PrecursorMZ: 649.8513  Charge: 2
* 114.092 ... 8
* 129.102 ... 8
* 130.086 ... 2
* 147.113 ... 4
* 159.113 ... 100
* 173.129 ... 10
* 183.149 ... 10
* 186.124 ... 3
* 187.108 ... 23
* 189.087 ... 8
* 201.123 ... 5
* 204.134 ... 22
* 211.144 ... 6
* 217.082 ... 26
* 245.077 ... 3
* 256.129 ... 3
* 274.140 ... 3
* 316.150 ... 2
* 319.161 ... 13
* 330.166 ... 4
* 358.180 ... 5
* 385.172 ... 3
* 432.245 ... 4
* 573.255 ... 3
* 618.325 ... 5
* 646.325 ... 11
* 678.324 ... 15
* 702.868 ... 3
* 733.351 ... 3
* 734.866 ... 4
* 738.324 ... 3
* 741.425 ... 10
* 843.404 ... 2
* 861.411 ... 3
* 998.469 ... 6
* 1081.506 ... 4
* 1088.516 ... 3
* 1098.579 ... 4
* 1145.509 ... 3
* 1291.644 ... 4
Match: TVDEIPQDLLR
Posterior probability: 90%
Modified residues: none; Precursor mass error: +0.2 ppm; Share of listed intensity explained: 9%; Backbone bonds with an ion: 3 of 10; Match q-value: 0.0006; Order not fixed by the main ion series: T1-V2, E4-I5, P6-R11
Interpreted peaks:
173.13 a_2
201.12 b_2
316.15 b_3
741.43 y_6
1098.58 y_9

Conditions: The sample was taken from Drosophila melanogaster. Proteolysis was carried out with trypsin. Acquisition details: instrument Q Exactive, fragmentation HCD.